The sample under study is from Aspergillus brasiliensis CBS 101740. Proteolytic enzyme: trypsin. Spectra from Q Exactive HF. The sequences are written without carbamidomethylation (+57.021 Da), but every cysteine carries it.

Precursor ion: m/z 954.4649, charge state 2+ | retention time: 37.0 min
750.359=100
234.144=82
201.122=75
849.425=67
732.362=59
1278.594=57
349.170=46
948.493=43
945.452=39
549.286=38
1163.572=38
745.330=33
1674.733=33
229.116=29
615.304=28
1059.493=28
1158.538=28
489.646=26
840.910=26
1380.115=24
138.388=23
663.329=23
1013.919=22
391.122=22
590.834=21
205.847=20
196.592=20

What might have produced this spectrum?
DITDGKDSQVVSNSLDSK (confident)

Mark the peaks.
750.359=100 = y_7
234.144=82 = y_2
201.122=75 = a_2
849.425=67 = y_8
732.362=59 = y_14^2
1278.594=57 = y_12
349.170=46 = y_3
948.493=43 = y_9
945.452=39 = parent-H2O^2
549.286=38 = y_5
1163.572=38 = y_11
745.330=33 = b_7
1674.733=33 = n/a
229.116=29 = b_2
615.304=28 = n/a
1059.493=28 = b_10
1158.538=28 = b_11
489.646=26 = n/a
840.910=26 = n/a
1380.115=24 = n/a
138.388=23 = n/a
663.329=23 = y_6
1013.919=22 = n/a
391.122=22 = n/a
590.834=21 = n/a
205.847=20 = n/a
196.592=20 = n/a

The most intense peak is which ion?
For m/z 750.359, the assignment is y_7: the last 7 residues (SNSLDSK), charge 1+.

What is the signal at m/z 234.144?
m/z 234.144 is labelled y_2, which refers to the last 2 residues (SK), charge 1+.

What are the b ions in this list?
b2, b7, b10 and b11.

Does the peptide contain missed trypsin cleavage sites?
Yes, 1: after K6.